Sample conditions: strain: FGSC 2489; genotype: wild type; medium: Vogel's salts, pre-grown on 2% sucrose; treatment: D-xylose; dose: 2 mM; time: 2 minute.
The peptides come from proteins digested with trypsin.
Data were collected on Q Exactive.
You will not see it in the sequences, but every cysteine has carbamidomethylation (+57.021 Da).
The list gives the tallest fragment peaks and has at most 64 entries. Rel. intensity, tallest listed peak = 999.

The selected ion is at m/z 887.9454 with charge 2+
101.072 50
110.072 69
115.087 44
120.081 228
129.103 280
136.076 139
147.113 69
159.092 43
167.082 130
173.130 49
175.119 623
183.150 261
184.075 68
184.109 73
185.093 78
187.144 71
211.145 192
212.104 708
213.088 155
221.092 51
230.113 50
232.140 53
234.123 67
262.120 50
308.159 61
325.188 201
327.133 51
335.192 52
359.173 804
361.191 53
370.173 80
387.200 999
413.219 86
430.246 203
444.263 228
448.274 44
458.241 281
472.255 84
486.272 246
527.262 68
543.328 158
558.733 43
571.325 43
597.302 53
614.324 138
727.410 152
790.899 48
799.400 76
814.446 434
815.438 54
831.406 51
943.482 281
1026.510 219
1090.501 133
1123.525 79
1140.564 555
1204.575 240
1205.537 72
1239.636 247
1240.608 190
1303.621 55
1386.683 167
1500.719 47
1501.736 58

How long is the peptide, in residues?
Peptide length = 15 residues.

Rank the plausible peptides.
IPNFVNM(ox)ESLQVPDR
ID confidence: confident, 99%

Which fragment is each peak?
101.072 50 imm(Q)
110.072 69 ?
115.087 44 ?
120.081 228 imm(F)
129.103 280 ?
136.076 139 ?
147.113 69 ?
159.092 43 ?
167.082 130 ?
173.130 49 ?
175.119 623 y1
183.150 261 a2
184.075 68 ?
184.109 73 int PN-CO
185.093 78 int PD-CO
187.144 71 ?
211.145 192 b2
212.104 708 int PN
213.088 155 int PD
221.092 51 ?
230.113 50 ?
232.140 53 ?
234.123 67 int NF-CO
262.120 50 int NF
308.159 61 b3-NH3
325.188 201 b3
327.133 51 ?
335.192 52 ?
359.173 804 int PNF
361.191 53 ?
370.173 80 y3-NH3
387.200 999 y3
413.219 86 ?
430.246 203 ?
444.263 228 a4
448.274 44 ?
458.241 281 int PNFV
472.255 84 b4
486.272 246 y4
527.262 68 ?
543.328 158 a5
558.733 43 ?
571.325 43 b5
597.302 53 y5-NH3
614.324 138 y5
727.410 152 y6
790.899 48 ?
799.400 76 y14-CH4SO²⁺
814.446 434 y7
815.438 54 ?
831.406 51 y14²⁺
943.482 281 y8
1026.510 219 ?
1090.501 133 y9
1123.525 79 ?
1140.564 555 y10-CH4SO
1204.575 240 y10
1205.537 72 ?
1239.636 247 y11-CH4SO
1240.608 190 ?
1303.621 55 y11
1386.683 167 ?
1500.719 47 ?
1501.736 58 ?

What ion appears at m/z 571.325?
m/z 571.325 is b5: the first 5 residues (IPNFV), charge 1+.

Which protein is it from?
Saccharopine dehydrogenase [NAD(+), L-lysine-forming] (lys-4, Q7SFX6), residues 253 to 267.

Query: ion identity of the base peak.
m/z 387.200: y3, the last 3 residues (PDR), charge 1+.

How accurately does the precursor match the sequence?
We calculate m/z 887.9433, so the error is +2.4 ppm.